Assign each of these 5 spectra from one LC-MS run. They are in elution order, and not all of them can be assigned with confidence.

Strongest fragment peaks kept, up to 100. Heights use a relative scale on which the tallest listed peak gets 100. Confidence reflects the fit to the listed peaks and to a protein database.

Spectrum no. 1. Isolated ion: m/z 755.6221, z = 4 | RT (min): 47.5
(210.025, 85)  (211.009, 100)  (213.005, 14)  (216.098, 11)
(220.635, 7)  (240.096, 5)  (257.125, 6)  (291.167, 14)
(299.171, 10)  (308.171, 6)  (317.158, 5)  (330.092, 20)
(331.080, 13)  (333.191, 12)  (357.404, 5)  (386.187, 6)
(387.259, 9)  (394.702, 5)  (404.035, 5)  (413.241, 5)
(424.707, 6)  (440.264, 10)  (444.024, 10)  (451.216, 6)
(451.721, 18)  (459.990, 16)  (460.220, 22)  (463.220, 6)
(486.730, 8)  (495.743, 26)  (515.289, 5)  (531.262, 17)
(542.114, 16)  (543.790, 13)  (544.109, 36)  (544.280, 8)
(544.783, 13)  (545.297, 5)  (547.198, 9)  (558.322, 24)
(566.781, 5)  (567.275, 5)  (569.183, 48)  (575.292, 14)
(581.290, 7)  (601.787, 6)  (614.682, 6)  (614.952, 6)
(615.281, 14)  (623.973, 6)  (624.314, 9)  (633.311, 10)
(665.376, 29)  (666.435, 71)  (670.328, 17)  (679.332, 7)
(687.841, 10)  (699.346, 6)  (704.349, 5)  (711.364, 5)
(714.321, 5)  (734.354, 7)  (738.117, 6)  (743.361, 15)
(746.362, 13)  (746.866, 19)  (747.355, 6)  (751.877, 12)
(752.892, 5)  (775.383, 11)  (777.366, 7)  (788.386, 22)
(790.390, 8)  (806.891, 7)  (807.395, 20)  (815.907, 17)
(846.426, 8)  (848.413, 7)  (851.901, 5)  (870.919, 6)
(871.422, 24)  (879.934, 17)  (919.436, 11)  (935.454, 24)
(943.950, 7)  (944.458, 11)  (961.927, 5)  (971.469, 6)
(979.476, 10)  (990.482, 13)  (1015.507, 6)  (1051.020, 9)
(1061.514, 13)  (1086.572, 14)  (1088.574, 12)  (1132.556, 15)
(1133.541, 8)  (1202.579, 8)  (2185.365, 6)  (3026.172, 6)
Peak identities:
y7 871.422
b7 777.366
b8 +A 848.413
b8(2+) 424.707
b9 +A 919.436
b9(2+) 460.220
b10 +A 990.482
b10(2+) 495.743
b11 +A 1061.514
b11(2+) 531.262
b12 +A 1132.556
b12(2+) 566.781
b16(2+) 751.877
y8-NH3(2+) 463.220
b9-H2O(2+) 451.216
b10-H2O(2+) 486.730
b16-NH3(2+) 743.361
b9-H2O(2+) iso1 451.721
Top hit: HQPPESTAAAAAAADISARKMAHPAM[+15.9949]FPR at M+2 [0.75]

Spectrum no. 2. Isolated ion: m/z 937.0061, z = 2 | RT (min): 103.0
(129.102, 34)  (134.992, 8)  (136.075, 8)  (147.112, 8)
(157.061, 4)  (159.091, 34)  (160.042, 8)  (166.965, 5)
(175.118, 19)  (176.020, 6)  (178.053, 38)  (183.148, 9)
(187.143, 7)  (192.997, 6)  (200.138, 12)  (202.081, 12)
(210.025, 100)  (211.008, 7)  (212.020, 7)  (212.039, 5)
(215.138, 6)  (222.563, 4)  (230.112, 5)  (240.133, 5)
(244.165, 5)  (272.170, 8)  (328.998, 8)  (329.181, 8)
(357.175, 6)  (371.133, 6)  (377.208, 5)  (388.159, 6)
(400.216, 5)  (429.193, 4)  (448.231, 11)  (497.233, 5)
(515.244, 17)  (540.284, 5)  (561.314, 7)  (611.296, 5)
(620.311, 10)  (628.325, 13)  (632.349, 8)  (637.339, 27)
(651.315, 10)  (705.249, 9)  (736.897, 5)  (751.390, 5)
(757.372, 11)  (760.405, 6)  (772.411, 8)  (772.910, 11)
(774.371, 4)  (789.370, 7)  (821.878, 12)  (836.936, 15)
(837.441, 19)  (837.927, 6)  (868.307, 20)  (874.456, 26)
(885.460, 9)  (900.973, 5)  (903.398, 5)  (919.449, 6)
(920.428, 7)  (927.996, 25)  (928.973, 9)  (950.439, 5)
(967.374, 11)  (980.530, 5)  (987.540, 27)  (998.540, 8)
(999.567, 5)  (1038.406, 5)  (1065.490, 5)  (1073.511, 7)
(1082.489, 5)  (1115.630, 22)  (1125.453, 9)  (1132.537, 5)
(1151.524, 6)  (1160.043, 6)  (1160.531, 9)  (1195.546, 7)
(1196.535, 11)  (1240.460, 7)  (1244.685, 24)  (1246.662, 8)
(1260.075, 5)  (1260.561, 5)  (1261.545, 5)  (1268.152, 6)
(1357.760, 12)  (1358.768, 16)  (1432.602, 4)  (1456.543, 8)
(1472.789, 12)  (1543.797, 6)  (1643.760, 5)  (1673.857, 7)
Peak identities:
y1 +R 175.118
y3 +C[+57.0215]L 448.231
y4 +L 561.314
y5 +A 632.349
y6 +Q 760.405
y7 +N 874.456
y8 +L 987.540
y9 +K 1115.630
y10 +E 1244.685
y11 +I 1357.760
y12 +D 1472.789
y12(2+) 736.897
y13 +A 1543.797
y13(2+) 772.411
y14(2+) +E 836.936
y15(2+) +K 900.973
b2 +AK 200.138
b3 +E 329.181
b4 +A 400.216
b5 +D 515.244
b6 +I 628.325
b7 +E 757.372
b8 +K 885.460
b9 +L 998.540
b5-H2O 497.233
b6-NH3 611.296
b9-H2O 980.530
parent-NH3(2+) 927.996
EADI internal 429.193
y13(2+) iso1 772.910
y14(2+) iso1 837.441
y11 iso1 1358.768
Top hit: AKEADIEKLNQALC[+57.0215]LR at M+1 [0.99]
Source protein: Sperm-associated antigen 5 (SPAG5, Q96R06)

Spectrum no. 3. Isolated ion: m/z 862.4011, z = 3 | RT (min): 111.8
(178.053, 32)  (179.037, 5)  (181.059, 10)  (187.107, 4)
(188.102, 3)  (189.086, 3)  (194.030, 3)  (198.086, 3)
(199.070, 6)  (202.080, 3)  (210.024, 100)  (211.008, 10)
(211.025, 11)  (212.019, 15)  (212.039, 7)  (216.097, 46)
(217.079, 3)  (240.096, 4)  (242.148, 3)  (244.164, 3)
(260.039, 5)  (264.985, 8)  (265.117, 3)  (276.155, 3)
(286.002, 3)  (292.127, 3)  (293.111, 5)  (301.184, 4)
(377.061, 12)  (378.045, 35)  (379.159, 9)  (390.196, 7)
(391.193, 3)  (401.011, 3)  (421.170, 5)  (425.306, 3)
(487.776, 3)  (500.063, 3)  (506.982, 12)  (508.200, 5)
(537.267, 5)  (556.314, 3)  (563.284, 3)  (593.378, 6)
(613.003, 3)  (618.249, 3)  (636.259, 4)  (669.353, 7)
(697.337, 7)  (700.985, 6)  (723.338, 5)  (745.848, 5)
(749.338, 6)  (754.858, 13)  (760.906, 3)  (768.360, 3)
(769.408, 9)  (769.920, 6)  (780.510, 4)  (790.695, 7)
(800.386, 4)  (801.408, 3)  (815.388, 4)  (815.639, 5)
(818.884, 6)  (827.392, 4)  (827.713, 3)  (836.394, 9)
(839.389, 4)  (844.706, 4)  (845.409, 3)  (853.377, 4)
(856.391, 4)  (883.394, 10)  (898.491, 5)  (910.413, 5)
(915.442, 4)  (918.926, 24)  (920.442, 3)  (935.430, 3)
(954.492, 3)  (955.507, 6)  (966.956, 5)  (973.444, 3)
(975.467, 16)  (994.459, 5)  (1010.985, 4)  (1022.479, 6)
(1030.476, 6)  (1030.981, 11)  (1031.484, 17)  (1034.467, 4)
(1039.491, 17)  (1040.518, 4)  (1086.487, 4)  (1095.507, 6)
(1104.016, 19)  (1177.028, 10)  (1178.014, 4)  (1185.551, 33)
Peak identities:
y2 +EK 276.155
y3 +N 390.196
y4 +F 537.267
y5 +W 723.338
y8 +AEA 994.459
y11(2+) +RKD 697.337
y12(2+) +N[+0.9840] 754.858
y13(2+) +Q 818.884
y14(2+) +E 883.394
y15(2+) +A 918.926
y16(2+) +L 975.467
y17(2+) +Q 1039.491
y18(2+) +E 1104.016
y19(2+) +Y 1185.551
y19(3+) 790.695
b2 +SQ 216.097
b3 +Y 379.159
b4 +E 508.200
b5 +Q 636.259
b6 +L 749.338
y12-H2O(2+) 745.848
y15-NH3(2+) 910.413
y16-NH3(2+) 966.956
y17-H2O(2+) 1030.476
y17-NH3(2+) 1030.981
y18-NH3(2+) 1095.507
y19-NH3(2+) 1177.028
b2-H2O 198.086
b2-NH3 199.070
b5-H2O 618.249
a2 188.102
parent-H2O(3+) 856.391
QYE internal 421.170
y17-NH3(2+) iso1 1031.484
Top hit: SQYEQLAEQN[+0.9840]RKDAEAWFNEK [0.95]
Source protein: Keratin, type I cytoskeletal 10 (KRT10, P13645)

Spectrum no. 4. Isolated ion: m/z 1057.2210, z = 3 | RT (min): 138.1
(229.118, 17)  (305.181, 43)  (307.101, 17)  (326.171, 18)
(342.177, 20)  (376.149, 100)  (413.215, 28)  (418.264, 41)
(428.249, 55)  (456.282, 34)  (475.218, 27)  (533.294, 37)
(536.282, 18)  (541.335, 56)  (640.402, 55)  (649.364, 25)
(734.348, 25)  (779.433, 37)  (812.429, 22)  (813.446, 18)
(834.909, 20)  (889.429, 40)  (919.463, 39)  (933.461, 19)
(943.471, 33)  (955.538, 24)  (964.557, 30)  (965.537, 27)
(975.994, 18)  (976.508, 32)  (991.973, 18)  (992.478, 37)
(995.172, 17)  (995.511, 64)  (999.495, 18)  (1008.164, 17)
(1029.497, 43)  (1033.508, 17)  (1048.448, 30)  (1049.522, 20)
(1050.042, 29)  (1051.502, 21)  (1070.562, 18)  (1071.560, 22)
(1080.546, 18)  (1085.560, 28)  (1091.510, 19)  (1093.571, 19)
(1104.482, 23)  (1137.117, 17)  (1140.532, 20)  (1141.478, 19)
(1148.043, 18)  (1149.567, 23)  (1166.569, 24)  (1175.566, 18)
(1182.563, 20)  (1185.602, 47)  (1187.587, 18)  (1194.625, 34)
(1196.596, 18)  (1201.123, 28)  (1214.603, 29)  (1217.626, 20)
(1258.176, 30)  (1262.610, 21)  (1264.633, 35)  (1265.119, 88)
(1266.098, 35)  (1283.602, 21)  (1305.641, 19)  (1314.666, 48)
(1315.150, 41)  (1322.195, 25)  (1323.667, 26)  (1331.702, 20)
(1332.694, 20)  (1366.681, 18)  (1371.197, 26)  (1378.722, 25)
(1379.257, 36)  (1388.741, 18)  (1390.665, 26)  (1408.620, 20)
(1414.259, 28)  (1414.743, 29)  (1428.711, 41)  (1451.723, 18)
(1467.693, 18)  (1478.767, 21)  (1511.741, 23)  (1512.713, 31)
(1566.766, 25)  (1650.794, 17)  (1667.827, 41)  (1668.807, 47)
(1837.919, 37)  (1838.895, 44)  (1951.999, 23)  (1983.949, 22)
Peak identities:
y9 933.461
y12 +SLE 1262.610
y13 +Q 1390.665
y20(2+) 1080.546
y21(2+) +L 1137.117
y23(2+) +IE 1258.176
y25(2+) +LE 1379.257
y26(2+) +A 1414.743
y27(2+) +Q 1478.767
b3 +NVQ 342.177
b4 +A 413.215
y20-H2O(2+) 1071.560
Top hit: NVQALEIELQ[+0.9840]SQLALKQSLEASLAETEGR [0.15]; alternatively NVQALEIELQSQ[+0.9840]LALKQSLEASLAETEGR [0.15]; alternatively NVQALEIELQSQLALKQSLEASLAETEGR at M+1 [0.10]

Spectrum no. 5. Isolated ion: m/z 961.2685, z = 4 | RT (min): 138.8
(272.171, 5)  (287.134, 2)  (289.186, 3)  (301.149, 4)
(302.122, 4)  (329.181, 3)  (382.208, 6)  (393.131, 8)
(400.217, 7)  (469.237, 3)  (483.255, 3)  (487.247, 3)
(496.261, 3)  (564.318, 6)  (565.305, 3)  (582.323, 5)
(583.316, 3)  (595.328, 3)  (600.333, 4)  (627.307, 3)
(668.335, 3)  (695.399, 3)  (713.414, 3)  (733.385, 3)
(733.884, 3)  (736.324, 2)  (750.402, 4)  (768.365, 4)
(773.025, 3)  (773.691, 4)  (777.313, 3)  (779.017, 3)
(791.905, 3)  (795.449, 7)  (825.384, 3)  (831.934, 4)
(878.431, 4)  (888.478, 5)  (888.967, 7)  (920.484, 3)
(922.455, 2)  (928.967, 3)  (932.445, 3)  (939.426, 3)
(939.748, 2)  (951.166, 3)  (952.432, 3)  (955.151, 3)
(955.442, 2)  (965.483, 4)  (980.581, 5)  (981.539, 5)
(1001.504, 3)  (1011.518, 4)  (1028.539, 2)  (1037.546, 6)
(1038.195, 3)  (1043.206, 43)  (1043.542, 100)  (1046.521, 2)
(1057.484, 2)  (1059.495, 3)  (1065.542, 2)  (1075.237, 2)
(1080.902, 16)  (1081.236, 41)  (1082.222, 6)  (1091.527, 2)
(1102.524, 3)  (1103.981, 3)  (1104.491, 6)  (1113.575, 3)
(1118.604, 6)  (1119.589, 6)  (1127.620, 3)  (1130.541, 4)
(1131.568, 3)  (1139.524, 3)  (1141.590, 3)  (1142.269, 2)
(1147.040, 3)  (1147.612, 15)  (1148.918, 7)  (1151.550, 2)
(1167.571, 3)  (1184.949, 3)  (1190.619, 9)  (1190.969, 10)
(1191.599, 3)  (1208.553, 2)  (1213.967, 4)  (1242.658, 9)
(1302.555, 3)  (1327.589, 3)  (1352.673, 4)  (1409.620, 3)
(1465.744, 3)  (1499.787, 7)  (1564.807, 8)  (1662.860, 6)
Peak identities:
y2 +PR 272.171
y4 +SH 496.261
y5 +V 595.328
y7 +TV 795.449
y10 +FGK 1127.620
y10(2+) 564.318
y11 +D 1242.658
y14 +GSI 1499.787
y14(2+) 750.402
y15 +Y 1662.860
y15(2+) 831.934
y16(2+) +I 888.478
y18(2+) +SV 981.539
y28(3+) 1043.206
y29(3+) +I 1080.902
y30(3+) +I 1118.604
y31(3+) +S 1147.612
y33(3+) +AQ 1213.967
b4 400.217
b5 +S 487.247
b6 +I 600.333
b7 +I 713.414
b10 +PGI 980.581
b4-H2O 382.208
b5-H2O 469.237
b6-H2O 582.323
b6-NH3 583.316
b7-H2O 695.399
b22-H2O(2+) 1190.619
b29-H2O(2+) 1564.807
AQS internal 287.134
TAQ internal 301.149
QSI internal 329.181
y28(3+) iso1 1043.542
y29(3+) iso1 1081.236
Top hit: VTAQSIIPGILERDQEQSVIYGSIDFGKTVVSHPR at M+2 [0.80]

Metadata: The study covers Homo sapiens and Mus musculus. Protease for the digest: trypsin. MS/MS acquired on Q Exactive.